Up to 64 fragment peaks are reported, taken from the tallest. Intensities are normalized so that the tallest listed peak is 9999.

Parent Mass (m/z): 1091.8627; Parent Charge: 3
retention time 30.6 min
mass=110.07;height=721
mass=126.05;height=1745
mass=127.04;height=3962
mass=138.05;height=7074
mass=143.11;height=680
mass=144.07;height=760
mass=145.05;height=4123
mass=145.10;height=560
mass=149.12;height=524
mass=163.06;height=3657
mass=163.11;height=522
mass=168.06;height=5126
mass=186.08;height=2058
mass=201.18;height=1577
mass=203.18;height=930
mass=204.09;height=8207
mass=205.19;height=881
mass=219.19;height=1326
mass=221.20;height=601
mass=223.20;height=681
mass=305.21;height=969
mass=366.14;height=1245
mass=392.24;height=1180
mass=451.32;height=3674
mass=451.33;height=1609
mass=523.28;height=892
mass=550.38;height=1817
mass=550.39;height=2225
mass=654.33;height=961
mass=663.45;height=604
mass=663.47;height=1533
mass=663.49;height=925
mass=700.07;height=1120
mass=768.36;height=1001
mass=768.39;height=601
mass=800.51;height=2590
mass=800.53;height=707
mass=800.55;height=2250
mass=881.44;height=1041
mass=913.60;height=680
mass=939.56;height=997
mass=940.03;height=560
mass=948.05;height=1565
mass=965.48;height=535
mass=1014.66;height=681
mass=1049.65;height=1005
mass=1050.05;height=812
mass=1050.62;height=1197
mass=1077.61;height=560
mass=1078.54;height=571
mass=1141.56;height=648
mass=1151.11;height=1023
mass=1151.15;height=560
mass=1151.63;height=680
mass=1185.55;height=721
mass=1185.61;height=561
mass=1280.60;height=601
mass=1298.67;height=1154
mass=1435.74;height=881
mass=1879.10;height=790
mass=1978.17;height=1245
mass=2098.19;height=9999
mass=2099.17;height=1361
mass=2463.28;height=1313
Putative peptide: (itraq8)-SMMN(HexNAc2Hex6)LTIHLVK(itraq8)
ID confidence: fairly high
Mods: an iTRAQ 8-plex tag on the N-terminus, an N-glycan of composition HexNAc2Hex6 on N4 and an iTRAQ 8-plex tag on K11
Formula: C122[13C]14H233N23[15N]2O61S2
Error: -2.7 ppm
Explained intensity: 52%
Source protein: VWFA domain-containing protein (COL6A6, A0ABI7ZNB0)
Taxon: Felis catus
Order not shown by the fragments: S1-M2
Annotation:
- y1, 451.32
- y2, 550.39
- y3, 663.47
- y4, 800.53
- y5, 913.60
- y6, 1014.66
- b2, 523.28
- b3, 654.33
- b4, 768.36
- b5, 881.44
- b6-NH3, 965.48
- b7-NH3, 1078.54
- HexNAc fragment oxonium, 138.05
- HexNAc fragment oxonium, 144.07
- HexNAc-2H2O oxonium, 168.06
- HexNAc-H2O oxonium, 186.08
- HexNAc oxonium, 204.09
- HexHexNAc oxonium, 366.14
- Y1+++, 700.07
- Y0++, 948.05
- Y2++, 1151.15
- Y1, 2098.19
- Y3, 2463.28
- Imm-H, 110.07

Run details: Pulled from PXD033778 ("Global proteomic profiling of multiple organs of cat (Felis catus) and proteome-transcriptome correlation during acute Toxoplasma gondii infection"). Sample source (organism): Felis catus. Sample conditions: time: 7 days post-infection. The peptides come from proteins digested with trypsin. The instrument used was TripleTOF 5600.